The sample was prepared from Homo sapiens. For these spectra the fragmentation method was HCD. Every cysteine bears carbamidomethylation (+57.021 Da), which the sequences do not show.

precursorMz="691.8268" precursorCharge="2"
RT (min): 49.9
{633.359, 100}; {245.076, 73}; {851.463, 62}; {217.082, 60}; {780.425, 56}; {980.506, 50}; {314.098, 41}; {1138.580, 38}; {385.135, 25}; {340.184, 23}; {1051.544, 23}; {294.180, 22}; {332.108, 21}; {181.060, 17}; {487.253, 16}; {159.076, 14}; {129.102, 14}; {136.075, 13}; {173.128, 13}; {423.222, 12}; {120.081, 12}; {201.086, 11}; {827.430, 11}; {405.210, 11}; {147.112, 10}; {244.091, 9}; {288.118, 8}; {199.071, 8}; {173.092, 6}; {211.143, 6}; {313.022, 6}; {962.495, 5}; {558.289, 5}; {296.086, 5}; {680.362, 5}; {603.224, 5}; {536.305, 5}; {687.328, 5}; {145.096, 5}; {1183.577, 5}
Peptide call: DESAEAFPLEFK (99%)
Modifications: none; Monoisotopic mass: 1381.6402 Da; Mass error: -0.8 ppm; Matched intensity: 87%; Cleavages seen: 10 of 11; Species: Homo sapiens; Observed mass: 1381.639 Da; Order not shown by the fragments: D1-E2
Explained peaks: 147.112 y1, 294.180 y2, 423.222 y3, 536.305 y4, 633.359 y5, 780.425 y6, 851.463 y7, 980.506 y8, 1051.544 y9, 1138.580 y10, 245.076 b2, 332.108 b3, 603.224 b6, 129.102 y1-H2O, 405.210 y3-H2O, 962.495 y8-H2O, 314.098 b3-H2O, 385.135 b4-H2O, 217.082 a2, 159.076 SA internal, 173.092 AE-CO internal, 201.086 AE internal, 211.143 PL internal, 288.118 ESA internal, 340.184 PLE internal, 487.253 FPLE internal, 120.081 F immonium